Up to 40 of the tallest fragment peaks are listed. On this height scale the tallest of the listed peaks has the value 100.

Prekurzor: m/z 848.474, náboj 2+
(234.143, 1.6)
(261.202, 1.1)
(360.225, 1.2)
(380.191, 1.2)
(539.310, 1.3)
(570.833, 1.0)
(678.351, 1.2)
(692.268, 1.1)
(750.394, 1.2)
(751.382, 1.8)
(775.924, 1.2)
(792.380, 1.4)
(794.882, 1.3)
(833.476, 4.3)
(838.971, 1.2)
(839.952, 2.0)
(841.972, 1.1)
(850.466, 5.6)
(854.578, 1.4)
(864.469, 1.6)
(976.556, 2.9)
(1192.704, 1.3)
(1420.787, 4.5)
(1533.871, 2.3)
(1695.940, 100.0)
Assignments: 750.394: y6; 976.556: y8; 833.476: b6; 839.952: precursor-NH3^2+; 1695.940: precursor
Peptide call: YLTQK[+86.0368]LLHESHLK 0.35
Precursor neutral mass: 1694.933 Da

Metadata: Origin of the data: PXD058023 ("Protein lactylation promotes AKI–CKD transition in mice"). The sample is from Mus musculus. The proteins underwent trypsin digestion. Data acquired on timsTOF Pro. Where isotope peaks gave a fragment's charge, it was converted to its singly charged m/z.